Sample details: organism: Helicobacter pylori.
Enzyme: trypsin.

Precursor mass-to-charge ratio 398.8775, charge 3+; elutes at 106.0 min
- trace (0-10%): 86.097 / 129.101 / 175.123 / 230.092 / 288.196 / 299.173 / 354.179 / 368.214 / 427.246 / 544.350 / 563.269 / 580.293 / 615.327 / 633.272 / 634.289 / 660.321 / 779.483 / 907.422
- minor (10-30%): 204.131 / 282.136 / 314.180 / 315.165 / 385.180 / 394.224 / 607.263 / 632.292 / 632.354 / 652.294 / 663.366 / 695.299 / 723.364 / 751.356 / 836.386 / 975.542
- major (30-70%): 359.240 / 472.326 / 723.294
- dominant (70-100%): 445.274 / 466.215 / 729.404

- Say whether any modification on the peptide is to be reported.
  Yes, namely carbamidomethylation on C6.

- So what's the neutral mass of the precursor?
  The m/z less the proton mass (1.00728), all multiplied by 3, is 1193.611 Da.

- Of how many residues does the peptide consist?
  Its length is 10 residues.

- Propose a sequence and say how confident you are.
  GRHDPC(cam)IAIR
ID confidence: 99%
Close rivals: none found

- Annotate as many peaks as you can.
  86.097 (L/I immonium) | 175.123 (y1) | 282.136 (b5^2+) | 288.196 (y2) | 359.240 (y3) | 466.215 (b4) | 472.326 (y4) | 563.269 (b5) | 615.327 (y5-NH3) | 632.354 (y5) | 695.299 (a6) | 723.294 (b6) | 729.404 (y6) | 836.386 (b7) | 907.422 (b8)

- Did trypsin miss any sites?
  Number missed: 1, directly after R2.

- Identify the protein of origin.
  Chorismate synthase (aroC, P56122, Helicobacter pylori), residues 321 to 330.

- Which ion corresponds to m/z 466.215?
  m/z 466.215, ion b4, the first 4 residues (GRHD), charge 1+.

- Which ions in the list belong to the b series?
  b4, b5, b6, b7 and b8.